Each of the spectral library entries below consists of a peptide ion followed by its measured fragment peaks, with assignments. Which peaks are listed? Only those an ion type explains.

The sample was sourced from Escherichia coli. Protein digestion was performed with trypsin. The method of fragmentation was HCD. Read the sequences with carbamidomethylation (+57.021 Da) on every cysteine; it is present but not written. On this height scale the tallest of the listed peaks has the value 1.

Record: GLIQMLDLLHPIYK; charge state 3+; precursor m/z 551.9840
> 171.1133 0.242 b2+,
> 201.1248 0.087 internal-LD-CO,
> 211.1452 0.100 internal-PI,
> 229.1179 0.118 internal-LD,
> 232.1131 0.139 internal-QM-CO,
> 242.1493 0.404 internal-IQ,
> 251.1512 0.089 internal-LH,
> 260.1067 0.098 internal-QM,
> 310.1757 0.418 y2+,
> 342.2036 0.065 internal-LDL,
> 348.2017 0.065 internal-LHP,
> 373.1897 0.115 internal-IQM,
> 423.2592 0.074 y3+,
> 479.2615 0.160 internal-DLLH,
> 499.7916 0.126 y8++,
> 520.3126 1.000 y4+,
> 556.3281 0.179 y9++,
> 621.8481 0.075 y10++,
> 639.3583 0.235 b6-NH3+,
> 657.3759 0.398 y5+,
> 676.8796 0.329 y11-H2O++,
> 770.4534 0.329 y6+,
> 883.5392 0.226 y7+,
> 998.5670 0.483 y8+,
> 1111.6489 0.292 y9+
Posterior probability: 99%

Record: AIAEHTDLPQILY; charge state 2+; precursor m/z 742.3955
> 157.1340 0.154 a2+,
> 182.0816 0.116 y1+,
> 185.1286 0.125 b2+,
> 295.1671 0.162 y2+,
> 538.7748 0.151 b10++,
> 738.3397 0.277 b7+,
> 851.4262 1.000 b8+,
> 1076.5376 0.785 b10+,
> 1189.6383 0.188 b11+
Posterior probability: 99%